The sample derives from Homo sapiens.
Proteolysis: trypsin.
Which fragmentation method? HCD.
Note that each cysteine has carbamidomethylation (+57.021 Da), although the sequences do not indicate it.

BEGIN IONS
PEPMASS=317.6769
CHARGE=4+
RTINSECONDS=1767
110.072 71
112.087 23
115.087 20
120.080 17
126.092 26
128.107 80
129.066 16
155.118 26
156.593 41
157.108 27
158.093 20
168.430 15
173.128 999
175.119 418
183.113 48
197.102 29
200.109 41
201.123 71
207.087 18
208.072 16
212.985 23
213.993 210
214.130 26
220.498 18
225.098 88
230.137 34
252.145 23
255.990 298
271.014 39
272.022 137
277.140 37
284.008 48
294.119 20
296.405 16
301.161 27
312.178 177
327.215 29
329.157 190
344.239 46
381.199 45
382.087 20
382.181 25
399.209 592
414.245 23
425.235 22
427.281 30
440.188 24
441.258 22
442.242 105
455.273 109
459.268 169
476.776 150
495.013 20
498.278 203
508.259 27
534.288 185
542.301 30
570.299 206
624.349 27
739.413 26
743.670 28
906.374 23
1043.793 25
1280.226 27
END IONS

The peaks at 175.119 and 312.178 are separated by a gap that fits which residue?
Gap 137.059: histidine (H), residue mass 137.059.

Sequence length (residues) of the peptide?
11 amino acid residues.

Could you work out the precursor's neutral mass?
It is 1266.678 Da, since (m/z − 1.00728) × 4 gives that value.

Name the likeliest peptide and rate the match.
SLDGRLQVSHR
Assignment confidence: 99%
Also possible: none found

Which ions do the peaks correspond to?
imm. H	110.072
imm. R-NH3	112.087
y2 2+	156.593
y1-H2O	157.108
y1-NH3	158.093
a2	173.128
y1	175.119
b2-H2O	183.113
int. SH-CO	197.102
y3 2+	200.109
b2	201.123
int. SH-H2O	207.087
int. GR	214.130
int. SH	225.098
y2	312.178
int. GRL	327.215
int. DGR	329.157
y3-H2O	381.199
y3-NH3	382.181
y3	399.209
int. LDGR	442.242
int. GRLQ	455.273
y8 2+	476.776
y4	498.278
y9 2+	534.288
b6-H2O	624.349

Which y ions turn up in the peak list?
y1, y2, y3, y4, y8 and y9.